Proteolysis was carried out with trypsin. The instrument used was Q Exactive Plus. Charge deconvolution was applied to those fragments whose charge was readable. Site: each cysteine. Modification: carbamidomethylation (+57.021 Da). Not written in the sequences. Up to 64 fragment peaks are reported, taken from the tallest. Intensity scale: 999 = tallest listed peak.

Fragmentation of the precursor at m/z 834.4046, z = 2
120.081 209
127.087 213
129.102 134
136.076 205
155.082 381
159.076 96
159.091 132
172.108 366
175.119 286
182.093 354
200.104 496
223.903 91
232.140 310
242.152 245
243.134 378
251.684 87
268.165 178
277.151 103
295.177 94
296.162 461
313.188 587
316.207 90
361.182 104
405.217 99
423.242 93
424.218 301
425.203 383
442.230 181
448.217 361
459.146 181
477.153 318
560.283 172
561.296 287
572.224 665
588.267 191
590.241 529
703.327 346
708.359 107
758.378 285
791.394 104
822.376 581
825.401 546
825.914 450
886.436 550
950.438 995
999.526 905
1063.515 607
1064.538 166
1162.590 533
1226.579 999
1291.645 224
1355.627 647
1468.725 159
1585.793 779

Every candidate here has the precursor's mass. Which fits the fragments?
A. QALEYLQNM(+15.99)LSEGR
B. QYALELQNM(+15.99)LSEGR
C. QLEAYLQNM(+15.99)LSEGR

QALEYLQNM(+15.99)LSEGR, labeled A. How many b and y ions does each candidate match? 14 for A, 8 for B and 11 for C.

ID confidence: 99%
Explained peaks: y1 = 175.12, y2 = 232.14, y3 = 361.18, y4 = 448.22, y5 = 561.30, y7 = 822.38, y8 = 950.44, y9 = 1063.52, y10 = 1226.58, y11 = 1355.63, y12 = 1468.73, b2 = 200.10, b3 = 313.19, b4 = 442.23, y7-CH4SO = 758.38, y8-CH4SO = 886.44, y9-CH4SO = 999.53, y10-CH4SO = 1162.59, b2-H2O = 182.09, b3-H2O = 295.18, b3-NH3 = 296.16, b4-H2O = 424.22, b4-NH3 = 425.20, b5-NH3 = 588.27, a2 = 172.11, p-H2O 2+ = 825.40, int. LQ = 242.15, int. LE = 243.13, Imm-Y = 136.08